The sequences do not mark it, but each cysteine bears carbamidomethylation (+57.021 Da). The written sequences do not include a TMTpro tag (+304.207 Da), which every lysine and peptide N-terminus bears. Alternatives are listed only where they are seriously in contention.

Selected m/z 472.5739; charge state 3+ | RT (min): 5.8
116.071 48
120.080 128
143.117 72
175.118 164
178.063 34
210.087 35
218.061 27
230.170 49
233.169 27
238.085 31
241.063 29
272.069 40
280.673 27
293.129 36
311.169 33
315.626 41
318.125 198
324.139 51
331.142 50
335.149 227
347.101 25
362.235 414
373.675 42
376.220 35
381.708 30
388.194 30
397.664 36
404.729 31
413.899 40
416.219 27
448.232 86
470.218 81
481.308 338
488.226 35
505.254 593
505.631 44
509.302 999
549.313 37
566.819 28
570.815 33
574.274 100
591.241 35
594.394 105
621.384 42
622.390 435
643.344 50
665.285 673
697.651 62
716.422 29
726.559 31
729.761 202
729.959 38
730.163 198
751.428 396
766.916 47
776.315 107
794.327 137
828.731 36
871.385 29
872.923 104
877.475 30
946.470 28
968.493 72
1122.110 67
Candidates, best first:
1) GFLECGICR, 0.99
Modified residues: only the fixed ones
Molecular formula: C54[13C]7H99N15[15N]2O17S2
Monoisotopic mass: 1414.7022 Da
Error: -1.6 ppm
Share of listed intensity explained: 70%
Cleavages seen: 8 of 8
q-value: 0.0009
Source protein: Integrin beta-2 (ITGB2, P05107)
Species: Homo sapiens
Marked peaks: {"imm(F)": 120.080, "y1": 175.118, "int CG": 218.061, "y2-NH3": 318.125, "int CGI": 331.142, "y2": 335.149, "int ECG": 347.101, "b1": 362.235, "y6(2+)": 397.664, "y3": 448.232, "a2": 481.308, "y4-NH3": 488.226, "y4": 505.254, "b2": 509.302, "a3": 594.394, "b3": 622.390, "y5": 665.285, "b4": 751.428, "y6-H2O": 776.315, "y6": 794.327}

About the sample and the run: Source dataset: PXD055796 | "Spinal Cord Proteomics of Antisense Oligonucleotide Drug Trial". Sample origin: Homo sapiens. Experimental condition: run type: fraction series; material: spinal cord tissue; extract: high-pH reversed-phase peptide fraction; fraction: 87. The digesting enzyme was trypsin. MS instrument: Orbitrap Astral | fragmentation: HCD.